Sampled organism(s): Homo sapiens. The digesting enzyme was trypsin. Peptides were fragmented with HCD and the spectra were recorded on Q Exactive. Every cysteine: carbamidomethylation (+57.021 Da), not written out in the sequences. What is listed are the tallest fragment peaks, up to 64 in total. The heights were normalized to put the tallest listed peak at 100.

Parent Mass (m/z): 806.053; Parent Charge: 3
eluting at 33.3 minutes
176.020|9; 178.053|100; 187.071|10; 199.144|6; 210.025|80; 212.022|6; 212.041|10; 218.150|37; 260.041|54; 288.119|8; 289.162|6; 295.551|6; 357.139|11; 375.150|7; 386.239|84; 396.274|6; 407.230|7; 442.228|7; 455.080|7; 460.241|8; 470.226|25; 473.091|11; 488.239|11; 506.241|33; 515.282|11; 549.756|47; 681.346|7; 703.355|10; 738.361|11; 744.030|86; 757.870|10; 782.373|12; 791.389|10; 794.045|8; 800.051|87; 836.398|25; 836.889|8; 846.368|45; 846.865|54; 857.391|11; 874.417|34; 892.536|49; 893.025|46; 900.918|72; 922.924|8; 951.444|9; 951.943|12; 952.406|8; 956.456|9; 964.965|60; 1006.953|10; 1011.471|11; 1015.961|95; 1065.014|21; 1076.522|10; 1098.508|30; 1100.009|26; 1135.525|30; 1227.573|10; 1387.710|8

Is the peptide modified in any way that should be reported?
No reportable modification.

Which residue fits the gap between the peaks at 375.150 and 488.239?
Measured gap 113.089 versus residue mass 113.084: a match to leucine or isoleucine (L/I).

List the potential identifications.
ADTSLKSNASTLESHETEEPAAK, probability 99%

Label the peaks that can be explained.
187.071 -> b2; 218.150 -> y2; 288.119 -> b3; 357.139 -> b4-H2O; 375.150 -> b4; 386.239 -> y4; 460.241 -> a5; 470.226 -> b5-H2O; 488.239 -> b5; 506.241 -> y9 2+; 515.282 -> y5; 549.756 -> y10 2+; 703.355 -> b7; 744.030 -> y21 3+; 782.373 -> y22 3+; 800.051 -> p-H2O 3+; 836.398 -> b16 2+; 857.391 -> y16 2+; 874.417 -> y8; 900.918 -> y17 2+; 951.444 -> b18 2+; 951.943 -> b18 2+ isotope; 956.456 -> y18-NH3 2+; 964.965 -> y18 2+; 1006.953 -> b19-H2O 2+; 1011.471 -> y9; 1015.961 -> b19 2+; 1065.014 -> y20 2+; 1076.522 -> b11; 1098.508 -> y10; 1100.009 -> b21 2+; 1135.525 -> b22 2+